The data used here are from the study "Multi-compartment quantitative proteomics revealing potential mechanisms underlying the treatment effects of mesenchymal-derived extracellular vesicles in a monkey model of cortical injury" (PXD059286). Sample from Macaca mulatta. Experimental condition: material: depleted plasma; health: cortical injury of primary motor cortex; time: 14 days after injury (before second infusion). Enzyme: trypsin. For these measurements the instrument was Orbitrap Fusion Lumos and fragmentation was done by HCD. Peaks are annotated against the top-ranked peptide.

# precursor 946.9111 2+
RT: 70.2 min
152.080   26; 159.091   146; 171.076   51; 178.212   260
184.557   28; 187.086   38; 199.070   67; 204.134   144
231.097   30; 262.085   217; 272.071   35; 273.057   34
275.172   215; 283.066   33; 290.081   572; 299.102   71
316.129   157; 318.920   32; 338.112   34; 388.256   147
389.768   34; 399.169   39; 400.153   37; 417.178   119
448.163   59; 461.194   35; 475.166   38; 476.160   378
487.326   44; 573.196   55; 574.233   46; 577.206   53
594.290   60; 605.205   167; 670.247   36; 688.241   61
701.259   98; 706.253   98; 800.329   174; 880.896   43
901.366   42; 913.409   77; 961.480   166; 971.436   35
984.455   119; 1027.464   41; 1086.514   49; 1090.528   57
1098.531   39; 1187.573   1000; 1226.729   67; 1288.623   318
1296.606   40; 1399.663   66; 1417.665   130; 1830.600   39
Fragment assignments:
- imm. W, 159.091
- y2, 204.134
- internal-ET, 231.097
- a2, 262.085
- b2-H2O, 272.071
- y3, 275.172
- b2, 290.081
- internal-EW, 316.129
- y4, 388.256
- internal-WET-H2O, 399.169
- internal-WET, 417.178
- a3, 448.163
- b3, 476.160
- y5, 487.326
- internal-PEGC[Carbamidomethyl]E, 573.196
- a4, 577.206
- y11²⁺, 594.290
- b4, 605.205
- b5-H2O, 688.241
- internal-PEGC[Carbamidomethyl]EQ, 701.259
- b5, 706.253
- y9, 961.480
- y10, 1090.528
- y11, 1187.573
- y12, 1288.623
- y13-H2O, 1399.663
- y13, 1417.665
Proposed peptides:
#1 C[Carbamidomethyl]EWETPEGC[Carbamidomethyl]EQVLAGK, probability 0.99
Mods: carbamidomethylation on C1 and carbamidomethylation on C9
Formula: C79H121N21O29S2
Matched intensity: 74%
Backbone bonds with an ion: 10 of 15
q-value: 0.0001
Precursor neutral mass: 1891.808 Da